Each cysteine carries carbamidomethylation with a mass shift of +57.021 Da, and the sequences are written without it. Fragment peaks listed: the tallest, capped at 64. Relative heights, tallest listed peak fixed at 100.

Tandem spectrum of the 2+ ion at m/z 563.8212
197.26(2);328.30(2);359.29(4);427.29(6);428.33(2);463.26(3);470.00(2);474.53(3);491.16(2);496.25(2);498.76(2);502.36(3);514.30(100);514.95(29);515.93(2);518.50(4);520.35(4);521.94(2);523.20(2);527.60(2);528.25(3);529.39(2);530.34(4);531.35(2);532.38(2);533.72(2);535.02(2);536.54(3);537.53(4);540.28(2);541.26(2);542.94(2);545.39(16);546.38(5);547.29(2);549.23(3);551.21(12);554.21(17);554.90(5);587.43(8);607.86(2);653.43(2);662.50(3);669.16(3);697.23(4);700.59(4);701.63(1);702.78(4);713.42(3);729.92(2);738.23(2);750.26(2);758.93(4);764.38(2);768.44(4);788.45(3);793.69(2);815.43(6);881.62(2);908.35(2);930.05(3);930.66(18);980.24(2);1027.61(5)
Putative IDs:
- VPDDIIDIVK (prob. 99%)
Formula: C51H87N11O17 | Calculated monoisotopic mass: 1125.6281 Da | Precursor mass error: -0.3 ppm | Bond coverage: 6 of 9 | Residues the ladder does not order: I8-K10
Peak identities: 197.26 (b2), 359.29 (y3), 427.29 (b4), 428.33 (b4+i), 514.30 (y9(2+)), 540.28 (b5), 554.90 (parent-H2O(2+)), 587.43 (y5), 653.43 (b6), 700.59 (y6), 701.63 (y6+i), 768.44 (b7), 930.66 (y8), 1027.61 (y9)

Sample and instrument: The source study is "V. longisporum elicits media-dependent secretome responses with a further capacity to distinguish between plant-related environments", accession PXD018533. Source species: Verticillium longisporum. Sample conditions: strain: Vl43; material: culture supernatant (exoproteome); medium: simulated xylem medium; time: 4 days in test medium after 4 days pre-culture. The protease here was trypsin. Data were collected with CID fragmentation on LTQ Orbitrap Velos. Fragment tolerance: 0.5 m/z.